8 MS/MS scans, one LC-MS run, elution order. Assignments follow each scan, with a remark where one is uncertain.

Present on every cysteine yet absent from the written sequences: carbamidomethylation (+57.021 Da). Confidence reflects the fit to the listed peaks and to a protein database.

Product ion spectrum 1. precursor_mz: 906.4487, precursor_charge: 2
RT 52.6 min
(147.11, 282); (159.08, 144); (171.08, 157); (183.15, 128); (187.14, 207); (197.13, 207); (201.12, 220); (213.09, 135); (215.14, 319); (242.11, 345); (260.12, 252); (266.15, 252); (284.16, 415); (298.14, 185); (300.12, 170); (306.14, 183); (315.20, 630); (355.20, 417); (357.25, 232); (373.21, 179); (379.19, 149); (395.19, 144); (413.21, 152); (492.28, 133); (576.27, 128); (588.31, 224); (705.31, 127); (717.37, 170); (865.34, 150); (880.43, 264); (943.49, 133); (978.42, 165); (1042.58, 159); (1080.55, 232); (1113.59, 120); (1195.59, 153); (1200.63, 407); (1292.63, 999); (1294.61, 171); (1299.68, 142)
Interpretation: LTSAFPDSLYECLPAK - 0.99
Calculated mass: 1810.8811 Da; Error: +0.9 ppm; Bonds covered: 10 of 15; Protein's organism: Homo sapiens
Labelled peaks:
(147.11, 282) y1+; (159.08, 144) internal-SA; (171.08, 157) none; (183.15, 128) none; (187.14, 207) a2+; (197.13, 207) b2-H2O+; (201.12, 220) y2-NH3+; (213.09, 135) internal-PD; (215.14, 319) b2+; (242.11, 345) none; (260.12, 252) none; (266.15, 252) none; (284.16, 415) b3-H2O+; (298.14, 185) none; (300.12, 170) internal-PDS; (306.14, 183) none; (315.20, 630) y3+; (355.20, 417) b4-H2O+; (357.25, 232) none; (373.21, 179) b4+; (379.19, 149) none; (395.19, 144) none; (413.21, 152) internal-PDSL; (492.28, 133) none; (576.27, 128) internal-PDSLY; (588.31, 224) y5+; (705.31, 127) internal-PDSLYE; (717.37, 170) y6+; (865.34, 150) none; (880.43, 264) y7+; (943.49, 133) none; (978.42, 165) none; (1042.58, 159) none; (1080.55, 232) y9+; (1113.59, 120) none; (1195.59, 153) y10+; (1200.63, 407) none; (1292.63, 999) y11+; (1294.61, 171) none; (1299.68, 142) none

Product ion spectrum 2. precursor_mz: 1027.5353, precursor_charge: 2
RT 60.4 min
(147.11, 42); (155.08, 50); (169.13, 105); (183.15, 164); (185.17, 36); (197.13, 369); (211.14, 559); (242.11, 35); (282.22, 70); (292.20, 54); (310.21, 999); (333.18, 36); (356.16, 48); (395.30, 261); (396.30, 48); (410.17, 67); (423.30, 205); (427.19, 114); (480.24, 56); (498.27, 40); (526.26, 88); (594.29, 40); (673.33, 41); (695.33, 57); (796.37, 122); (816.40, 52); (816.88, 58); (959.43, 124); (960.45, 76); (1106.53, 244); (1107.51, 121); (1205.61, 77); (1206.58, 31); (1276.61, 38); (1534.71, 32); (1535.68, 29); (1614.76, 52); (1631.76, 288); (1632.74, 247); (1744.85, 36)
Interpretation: LPVIPGSNAVFYTTNFGEK - 0.99
Calculated mass: 2053.0520 Da; Error: +1.9 ppm; Bonds covered: 13 of 18; Protein's organism: Homo sapiens
Labelled peaks:
(147.11, 42) y1+; (155.08, 50) internal-PG; (169.13, 105) internal-PV-CO; (183.15, 164) a2+; (185.17, 36) none; (197.13, 369) internal-PV; (211.14, 559) b2+; (242.11, 35) internal-PGS; (282.22, 70) a3+; (292.20, 54) b3-H2O+; (310.21, 999) b3+; (333.18, 36) y3+; (356.16, 48) internal-PGSN; (395.30, 261) none; (396.30, 48) none; (410.17, 67) none; (423.30, 205) b4+; (427.19, 114) internal-PGSNA; (480.24, 56) y4+; (498.27, 40) none; (526.26, 88) internal-PGSNAV; (594.29, 40) y5+; (673.33, 41) none; (695.33, 57) y6+; (796.37, 122) y7+; (816.40, 52) y15++; (816.88, 58) none; (959.43, 124) y8+; (960.45, 76) none; (1106.53, 244) y9+; (1107.51, 121) none; (1205.61, 77) none; (1206.58, 31) none; (1276.61, 38) y11+; (1534.71, 32) y14+; (1535.68, 29) none; (1614.76, 52) y15-NH3+; (1631.76, 288) y15+; (1632.74, 247) none; (1744.85, 36) y16+

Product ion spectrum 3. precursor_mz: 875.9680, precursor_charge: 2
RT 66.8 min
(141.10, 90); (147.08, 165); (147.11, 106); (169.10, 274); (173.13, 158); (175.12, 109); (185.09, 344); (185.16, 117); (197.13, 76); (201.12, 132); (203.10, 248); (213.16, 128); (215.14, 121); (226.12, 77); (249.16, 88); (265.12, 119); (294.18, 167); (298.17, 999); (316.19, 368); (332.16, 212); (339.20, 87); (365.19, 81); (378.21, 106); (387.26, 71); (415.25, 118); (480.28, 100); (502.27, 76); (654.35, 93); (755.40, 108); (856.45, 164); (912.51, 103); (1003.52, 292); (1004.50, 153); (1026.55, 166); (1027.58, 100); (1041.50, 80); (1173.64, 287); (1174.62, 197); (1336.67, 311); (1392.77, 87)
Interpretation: TTLVYGIFTTSSSVFK - 0.99
Calculated mass: 1749.9189 Da; Error: +1.5 ppm; Bonds covered: 11 of 15; Protein's organism: Homo sapiens
Labelled peaks:
(141.10, 90) none; (147.08, 165) none; (147.11, 106) y1+; (169.10, 274) none; (173.13, 158) none; (175.12, 109) none; (185.09, 344) b2-H2O+; (185.16, 117) internal-LV-CO; (197.13, 76) none; (201.12, 132) none; (203.10, 248) b2+; (213.16, 128) internal-LV; (215.14, 121) internal-TL; (226.12, 77) none; (249.16, 88) none; (265.12, 119) none; (294.18, 167) y2+; (298.17, 999) b3-H2O+; (316.19, 368) b3+; (332.16, 212) none; (339.20, 87) none; (365.19, 81) none; (378.21, 106) none; (387.26, 71) a4+; (415.25, 118) b4+; (480.28, 100) y4+; (502.27, 76) y9++; (654.35, 93) y6+; (755.40, 108) y7+; (856.45, 164) y8+; (912.51, 103) none; (1003.52, 292) y9+; (1004.50, 153) none; (1026.55, 166) none; (1027.58, 100) none; (1041.50, 80) none; (1173.64, 287) y11+; (1174.62, 197) none; (1336.67, 311) y12+; (1392.77, 87) none

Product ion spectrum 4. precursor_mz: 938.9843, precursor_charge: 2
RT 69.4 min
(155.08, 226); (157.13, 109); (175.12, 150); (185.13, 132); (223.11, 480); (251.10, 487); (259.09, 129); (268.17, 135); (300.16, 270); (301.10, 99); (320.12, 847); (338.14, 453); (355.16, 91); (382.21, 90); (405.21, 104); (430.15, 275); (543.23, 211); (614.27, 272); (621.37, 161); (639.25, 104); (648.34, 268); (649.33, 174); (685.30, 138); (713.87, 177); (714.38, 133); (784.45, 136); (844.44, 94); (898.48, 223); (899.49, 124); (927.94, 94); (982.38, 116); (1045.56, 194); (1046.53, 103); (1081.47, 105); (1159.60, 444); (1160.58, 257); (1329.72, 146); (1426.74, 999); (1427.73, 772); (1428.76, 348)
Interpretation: SYSLPGINFNYGLYIR - 0.99
Calculated mass: 1875.9519 Da; Error: +1.1 ppm; Bonds covered: 10 of 15; Protein's organism: Homo sapiens
Labelled peaks:
(155.08, 226) internal-PG; (157.13, 109) none; (175.12, 150) y1+; (185.13, 132) none; (223.11, 480) a2+; (251.10, 487) b2+; (259.09, 129) none; (268.17, 135) internal-LPG; (300.16, 270) none; (301.10, 99) none; (320.12, 847) b3-H2O+; (338.14, 453) b3+; (355.16, 91) none; (382.21, 90) internal-PGIN; (405.21, 104) none; (430.15, 275) none; (543.23, 211) none; (614.27, 272) none; (621.37, 161) y5+; (639.25, 104) none; (648.34, 268) none; (649.33, 174) none; (685.30, 138) none; (713.87, 177) y12++; (714.38, 133) none; (784.45, 136) y6+; (844.44, 94) none; (898.48, 223) y7+; (899.49, 124) none; (927.94, 94) none; (982.38, 116) none; (1045.56, 194) y8+; (1046.53, 103) none; (1081.47, 105) none; (1159.60, 444) y9+; (1160.58, 257) none; (1329.72, 146) y11+; (1426.74, 999) y12+; (1427.73, 772) none; (1428.76, 348) none

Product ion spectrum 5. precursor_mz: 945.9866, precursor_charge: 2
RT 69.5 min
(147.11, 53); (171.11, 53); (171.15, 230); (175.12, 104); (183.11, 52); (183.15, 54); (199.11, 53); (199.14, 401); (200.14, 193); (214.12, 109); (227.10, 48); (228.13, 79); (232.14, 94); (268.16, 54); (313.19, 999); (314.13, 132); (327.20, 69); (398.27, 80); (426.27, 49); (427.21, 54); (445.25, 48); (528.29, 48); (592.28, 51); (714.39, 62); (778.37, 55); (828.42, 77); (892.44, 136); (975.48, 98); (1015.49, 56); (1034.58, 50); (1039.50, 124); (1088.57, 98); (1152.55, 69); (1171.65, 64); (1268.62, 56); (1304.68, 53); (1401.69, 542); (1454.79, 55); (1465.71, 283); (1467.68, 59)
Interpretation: VVNLPTDLFNSVM[Oxidation]NVGR - 0.99
Calculated mass: 1889.9669 Da; Error: -4.4 ppm; Bonds covered: 10 of 16
Labelled peaks:
(147.11, 53) none; (171.11, 53) internal-PT-CO; (171.15, 230) a2+; (175.12, 104) y1+; (183.11, 52) none; (183.15, 54) none; (199.11, 53) internal-PT; (199.14, 401) b2+; (200.14, 193) internal-NL-CO; (214.12, 109) internal-VN; (227.10, 48) none; (228.13, 79) internal-NL; (232.14, 94) y2+; (268.16, 54) none; (313.19, 999) b3+; (314.13, 132) internal-PTD; (327.20, 69) internal-VNL; (398.27, 80) a4+; (426.27, 49) b4+; (427.21, 54) none; (445.25, 48) y4+; (528.29, 48) none; (592.28, 51) y5+; (714.39, 62) y7-CH4SO+; (778.37, 55) y7+; (828.42, 77) none; (892.44, 136) y8+; (975.48, 98) none; (1015.49, 56) none; (1034.58, 50) none; (1039.50, 124) y9+; (1088.57, 98) none; (1152.55, 69) none; (1171.65, 64) none; (1268.62, 56) none; (1304.68, 53) none; (1401.69, 542) none; (1454.79, 55) none; (1465.71, 283) y13+; (1467.68, 59) none

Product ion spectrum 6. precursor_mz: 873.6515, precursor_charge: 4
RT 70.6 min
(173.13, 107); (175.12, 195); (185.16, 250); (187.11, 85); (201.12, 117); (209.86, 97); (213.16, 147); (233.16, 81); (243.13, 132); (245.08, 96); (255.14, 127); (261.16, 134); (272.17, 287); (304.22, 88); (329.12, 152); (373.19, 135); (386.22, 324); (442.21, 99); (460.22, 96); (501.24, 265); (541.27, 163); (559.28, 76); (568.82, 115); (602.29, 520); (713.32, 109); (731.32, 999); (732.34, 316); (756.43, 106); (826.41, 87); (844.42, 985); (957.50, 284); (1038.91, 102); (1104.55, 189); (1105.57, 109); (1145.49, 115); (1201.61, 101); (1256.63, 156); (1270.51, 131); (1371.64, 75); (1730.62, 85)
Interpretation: LVCSVTDEDGPETHFDELEDVFLLETDNPR - 0.90
Calculated mass: 3490.5722 Da; Error: +1.3 ppm; Bonds covered: 13 of 29; Protein's organism: Homo sapiens
Labelled peaks:
(173.13, 107) internal-VT-CO; (175.12, 195) y1+; (185.16, 250) a2+; (187.11, 85) internal-SV; (201.12, 117) internal-VT; (209.86, 97) none; (213.16, 147) b2+; (233.16, 81) internal-FL-CO; (243.13, 132) internal-EL; (245.08, 96) internal-DE; (255.14, 127) y2-NH3+; (261.16, 134) internal-FL; (272.17, 287) y2+; (304.22, 88) none; (329.12, 152) none; (373.19, 135) b3+; (386.22, 324) y3+; (442.21, 99) b4-H2O+; (460.22, 96) b4+; (501.24, 265) y4+; (541.27, 163) b5-H2O+; (559.28, 76) b5+; (568.82, 115) none; (602.29, 520) y5+; (713.32, 109) y6-H2O+; (731.32, 999) y6+; (732.34, 316) none; (756.43, 106) none; (826.41, 87) y7-H2O+; (844.42, 985) y7+; (957.50, 284) y8+; (1038.91, 102) none; (1104.55, 189) y9+; (1105.57, 109) none; (1145.49, 115) none; (1201.61, 101) none; (1256.63, 156) none; (1270.51, 131) none; (1371.64, 75) none; (1730.62, 85) none

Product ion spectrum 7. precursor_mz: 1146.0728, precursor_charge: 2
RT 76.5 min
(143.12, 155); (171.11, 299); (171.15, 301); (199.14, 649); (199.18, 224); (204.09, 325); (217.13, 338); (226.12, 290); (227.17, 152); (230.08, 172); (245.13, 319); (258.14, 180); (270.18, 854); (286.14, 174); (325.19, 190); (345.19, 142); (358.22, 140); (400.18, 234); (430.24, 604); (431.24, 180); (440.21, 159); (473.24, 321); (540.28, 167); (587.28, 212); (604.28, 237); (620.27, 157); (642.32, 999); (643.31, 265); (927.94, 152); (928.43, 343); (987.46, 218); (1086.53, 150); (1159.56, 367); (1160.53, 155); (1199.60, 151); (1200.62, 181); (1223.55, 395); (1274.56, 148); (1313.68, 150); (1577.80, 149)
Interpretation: FPGAVDGATYILVMVDPDAPSR - 0.90
Calculated mass: 2290.1304 Da; Error: +0.3 ppm; Bonds covered: 7 of 21; Protein's organism: Homo sapiens
Labelled peaks:
(143.12, 155) none; (171.11, 299) none; (171.15, 301) none; (199.14, 649) none; (199.18, 224) none; (204.09, 325) none; (217.13, 338) a2+; (226.12, 290) internal-PGA; (227.17, 152) none; (230.08, 172) none; (245.13, 319) b2+; (258.14, 180) none; (270.18, 854) none; (286.14, 174) internal-AVD; (325.19, 190) internal-PGAV; (345.19, 142) none; (358.22, 140) none; (400.18, 234) none; (430.24, 604) y4+; (431.24, 180) none; (440.21, 159) internal-PGAVD; (473.24, 321) none; (540.28, 167) none; (587.28, 212) b6+; (604.28, 237) none; (620.27, 157) none; (642.32, 999) y6+; (643.31, 265) none; (927.94, 152) none; (928.43, 343) none; (987.46, 218) y9+; (1086.53, 150) y10+; (1159.56, 367) none; (1160.53, 155) none; (1199.60, 151) y11+; (1200.62, 181) none; (1223.55, 395) none; (1274.56, 148) none; (1313.68, 150) none; (1577.80, 149) none

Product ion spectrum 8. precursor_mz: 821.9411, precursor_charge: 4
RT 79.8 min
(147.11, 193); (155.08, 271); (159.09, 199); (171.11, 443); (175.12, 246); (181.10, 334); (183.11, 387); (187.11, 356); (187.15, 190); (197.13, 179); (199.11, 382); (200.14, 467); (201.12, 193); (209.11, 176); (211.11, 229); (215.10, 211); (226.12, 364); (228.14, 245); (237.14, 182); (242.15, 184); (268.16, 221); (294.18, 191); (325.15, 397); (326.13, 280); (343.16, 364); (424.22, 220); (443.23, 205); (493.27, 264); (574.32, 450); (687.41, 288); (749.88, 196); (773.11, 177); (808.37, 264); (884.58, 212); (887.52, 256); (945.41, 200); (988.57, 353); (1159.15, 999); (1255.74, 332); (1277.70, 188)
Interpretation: VDPQLVDGHLSYFLGAIGM[Oxidation]PGLTSLIGIQEK - 0.60; something unlisted - 0.40
Labelled peaks:
(147.11, 193) y1+; (155.08, 271) none; (159.09, 199) none; (171.11, 443) none; (175.12, 246) none; (181.10, 334) none; (183.11, 387) none; (187.11, 356) a2+; (187.15, 190) none; (197.13, 179) none; (199.11, 382) none; (200.14, 467) none; (201.12, 193) none; (209.11, 176) none; (211.11, 229) none; (215.10, 211) b2+; (226.12, 364) none; (228.14, 245) none; (237.14, 182) none; (242.15, 184) internal-LGA; (268.16, 221) internal-PGL; (294.18, 191) none; (325.15, 397) none; (326.13, 280) none; (343.16, 364) none; (424.22, 220) none; (443.23, 205) none; (493.27, 264) none; (574.32, 450) y5+; (687.41, 288) y6+; (749.88, 196) none; (773.11, 177) none; (808.37, 264) none; (884.58, 212) none; (887.52, 256) y8+; (945.41, 200) none; (988.57, 353) y9+; (1159.15, 999) none; (1255.74, 332) y12+; (1277.70, 188) none

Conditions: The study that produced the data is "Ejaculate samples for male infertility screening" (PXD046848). The biological material was derived from Homo sapiens. Conditions of this sample: material: spermatozoa; clinical group: healthy normozoospermic fertile. Enzyme used for proteolysis: trypsin. The instrument used was Q Exactive HF.